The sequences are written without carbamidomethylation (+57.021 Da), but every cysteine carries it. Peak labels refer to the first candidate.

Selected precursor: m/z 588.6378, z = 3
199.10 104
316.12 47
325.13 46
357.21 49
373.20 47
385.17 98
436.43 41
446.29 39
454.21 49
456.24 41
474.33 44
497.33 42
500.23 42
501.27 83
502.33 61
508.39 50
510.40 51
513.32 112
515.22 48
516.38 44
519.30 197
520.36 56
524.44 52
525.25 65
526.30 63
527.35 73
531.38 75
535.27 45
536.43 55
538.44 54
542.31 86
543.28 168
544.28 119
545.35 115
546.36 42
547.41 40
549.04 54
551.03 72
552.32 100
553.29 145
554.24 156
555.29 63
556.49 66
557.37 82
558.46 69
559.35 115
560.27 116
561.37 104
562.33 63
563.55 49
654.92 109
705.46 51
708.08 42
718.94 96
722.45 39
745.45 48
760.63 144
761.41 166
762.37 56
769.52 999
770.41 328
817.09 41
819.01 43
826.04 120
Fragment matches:
m/z 519.30: y4
m/z 761.41: y6
m/z 510.40: y8 2+
m/z 654.92: y10 2+
m/z 718.94: y11 2+
m/z 769.52: y12 2+
m/z 513.32: y12 3+
m/z 826.04: y13 2+
m/z 456.24: b4
m/z 559.35: b9 2+
m/z 199.10: a2
m/z 501.27: y4-H2O or y8-H2O 2+
m/z 520.36: y4 M+1
m/z 762.37: y6 M+1
Rank 1: LITKCEEENQPFKK
Confidence: very strong
Modified residues: only the fixed ones | Molecular formula: C77H126N20O25S | Precursor error: -0.5 ppm | Protein: Paraflagellar rod protein 3 (TCDM_07792, V5BDW8) | Protein positions: 236-249 | Residues whose order the peaks leave open: C5-E6, P11-K14

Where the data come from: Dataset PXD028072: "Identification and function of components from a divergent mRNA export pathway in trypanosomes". Species: Trypanosoma cruzi Dm28c. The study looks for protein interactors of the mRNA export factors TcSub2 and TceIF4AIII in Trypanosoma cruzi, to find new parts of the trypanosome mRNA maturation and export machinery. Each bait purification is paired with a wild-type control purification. Experimental condition: strain: Dm28c; genotype: wild type. enzyme=trypsin. Run on LTQ Orbitrap XL ETD. Expect fragment mass errors of up to 0.5 m/z.